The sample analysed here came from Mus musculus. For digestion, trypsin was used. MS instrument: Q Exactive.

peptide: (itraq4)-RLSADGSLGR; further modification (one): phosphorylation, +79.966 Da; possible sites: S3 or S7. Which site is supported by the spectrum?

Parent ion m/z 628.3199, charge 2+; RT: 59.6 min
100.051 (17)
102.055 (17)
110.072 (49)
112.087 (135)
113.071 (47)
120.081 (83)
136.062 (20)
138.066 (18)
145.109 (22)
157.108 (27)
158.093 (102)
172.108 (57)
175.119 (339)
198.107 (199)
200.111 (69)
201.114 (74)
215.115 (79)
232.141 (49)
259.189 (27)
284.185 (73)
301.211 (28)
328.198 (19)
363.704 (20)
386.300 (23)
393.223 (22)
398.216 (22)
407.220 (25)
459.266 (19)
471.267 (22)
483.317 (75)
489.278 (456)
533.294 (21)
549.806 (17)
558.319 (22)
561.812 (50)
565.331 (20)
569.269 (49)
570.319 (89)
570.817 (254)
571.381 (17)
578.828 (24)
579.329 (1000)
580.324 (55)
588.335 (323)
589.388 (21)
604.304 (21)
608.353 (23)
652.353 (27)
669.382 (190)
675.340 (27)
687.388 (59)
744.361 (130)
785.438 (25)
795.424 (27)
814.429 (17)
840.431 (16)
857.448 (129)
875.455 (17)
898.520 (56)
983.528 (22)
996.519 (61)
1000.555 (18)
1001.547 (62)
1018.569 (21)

Result: site S3, (itraq4)-RLS(ph)ADGSLGR. Checked against y5 at 489.278, y6 at 604.304 and y7 at 675.340: S3 fits, no fit for S7.

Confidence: 0.99
Ion assignments:
- 112.087: R-NH3 immonium
- 145.109: cleaved tag
- 157.108: y1-H2O
- 158.093: y1-NH3
- 175.119: y1
- 215.115: y2-NH3
- 232.141: y2
- 301.211: b1
- 328.198: y3-NH3
- 363.704: b6-H3PO4++
- 386.300: a2
- 407.220: b7-H3PO4++
- 471.267: y5-H2O
- 483.317: b3-H3PO4
- 489.278: y5
- 579.329: p-H3PO4++
- 604.304: y6
- 669.382: b5-H3PO4
- 675.340: y7
- 744.361: y8-H3PO4
- 857.448: y9-H3PO4